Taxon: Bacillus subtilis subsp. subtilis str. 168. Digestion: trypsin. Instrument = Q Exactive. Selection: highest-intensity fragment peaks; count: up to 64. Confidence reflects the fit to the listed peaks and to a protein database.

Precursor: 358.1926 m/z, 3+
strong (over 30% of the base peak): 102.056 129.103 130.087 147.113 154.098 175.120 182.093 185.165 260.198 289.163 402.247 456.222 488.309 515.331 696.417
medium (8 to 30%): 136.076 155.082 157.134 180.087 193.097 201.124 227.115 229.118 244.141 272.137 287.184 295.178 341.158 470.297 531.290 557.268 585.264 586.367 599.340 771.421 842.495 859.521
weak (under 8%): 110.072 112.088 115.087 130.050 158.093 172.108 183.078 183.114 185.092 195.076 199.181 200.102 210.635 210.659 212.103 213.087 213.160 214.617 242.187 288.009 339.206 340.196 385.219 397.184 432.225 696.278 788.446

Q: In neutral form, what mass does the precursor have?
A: 1071.556 Da, which is the difference m/z − 1.00728 multiplied by 3.

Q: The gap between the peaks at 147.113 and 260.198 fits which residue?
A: The gap comes to 113.085. The residue that fits is leucine or isoleucine (L/I), residue mass 113.084.

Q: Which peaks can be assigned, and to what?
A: 147.113 (y1), 260.198 (y2), 488.309 (y4), 244.141 (b2), 180.087 (b3++), 456.222 (b4), 585.264 (b5), 129.103 (y1-H2O), 130.087 (y1-NH3), 242.187 (y2-H2O), 470.297 (y4-H2O), 599.340 (y5-H2O), 227.115 (b2-NH3), 341.158 (b3-H2O), 557.268 (a5), 102.056 (imm(E)), 112.088 (imm(R-NH3))

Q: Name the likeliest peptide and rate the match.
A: SRDPEEVIK
P(correct): 0.99